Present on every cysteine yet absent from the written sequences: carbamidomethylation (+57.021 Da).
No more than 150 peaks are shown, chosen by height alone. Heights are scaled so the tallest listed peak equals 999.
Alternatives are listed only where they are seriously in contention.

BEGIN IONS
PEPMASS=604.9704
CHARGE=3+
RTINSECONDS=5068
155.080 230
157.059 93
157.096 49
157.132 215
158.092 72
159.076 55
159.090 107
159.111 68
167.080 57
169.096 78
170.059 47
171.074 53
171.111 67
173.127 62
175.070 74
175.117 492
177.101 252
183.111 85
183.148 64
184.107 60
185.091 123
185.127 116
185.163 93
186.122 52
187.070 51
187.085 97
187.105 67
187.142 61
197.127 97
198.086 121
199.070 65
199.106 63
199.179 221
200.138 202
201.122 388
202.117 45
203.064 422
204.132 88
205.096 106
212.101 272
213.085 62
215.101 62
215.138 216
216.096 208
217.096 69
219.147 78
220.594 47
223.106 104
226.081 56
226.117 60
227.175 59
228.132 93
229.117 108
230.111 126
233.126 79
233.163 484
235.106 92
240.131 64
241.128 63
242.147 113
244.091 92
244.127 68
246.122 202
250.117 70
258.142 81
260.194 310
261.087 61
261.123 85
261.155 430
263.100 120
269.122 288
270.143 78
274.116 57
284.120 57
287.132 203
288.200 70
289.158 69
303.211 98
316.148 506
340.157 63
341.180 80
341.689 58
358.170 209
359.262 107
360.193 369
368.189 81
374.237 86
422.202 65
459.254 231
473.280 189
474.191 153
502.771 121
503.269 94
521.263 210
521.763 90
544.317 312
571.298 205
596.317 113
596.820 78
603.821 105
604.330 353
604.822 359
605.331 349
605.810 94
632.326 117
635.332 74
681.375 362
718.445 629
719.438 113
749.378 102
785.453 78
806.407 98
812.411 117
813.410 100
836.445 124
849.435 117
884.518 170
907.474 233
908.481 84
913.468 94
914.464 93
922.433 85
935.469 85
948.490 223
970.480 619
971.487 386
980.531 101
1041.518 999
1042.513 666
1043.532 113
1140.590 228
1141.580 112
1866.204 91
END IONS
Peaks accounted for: 175.117: y1 +R, 289.158: y2 +N, 360.193: y3 +A, 473.280: y4 +I, 544.317: y5 +A, 681.375: y6 +H, 812.411: y7 +M, 913.468: y8 +T, 970.480: y9 +G, 1041.518: y10 +A, 521.263: y10(2+), 1140.590: y11 +V, 749.378: y16(2+), 203.064: b2 +SD, 316.148: b3 +L, 158.092: y1-NH3, 175.070: a2, 198.086: int GAS-H2O, 212.101: int ASA-H2O, 216.096: int GAS, 228.132: int VAG, 230.111: int ASA, 240.131: int SAV-H2O, 242.147: int LAG, 258.142: int SAV, 287.132: int AGAS, 521.763: y10(2+) isotope, 813.410: y7 isotope, 914.464: y8 isotope, 971.487: y9 isotope, 1042.513: y10 isotope
Potential peptides: {"SDLAGASAVAGTMHAIANR": "99%"}
Modifications: none | Elemental formula: C74H125N25O26S | Precursor error: -3.0 ppm | Matched intensity: 38% | Precursor neutral mass: 1811.889 Da

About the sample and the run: The proteins had been digested by trypsin. The measurements were made on Q Exactive.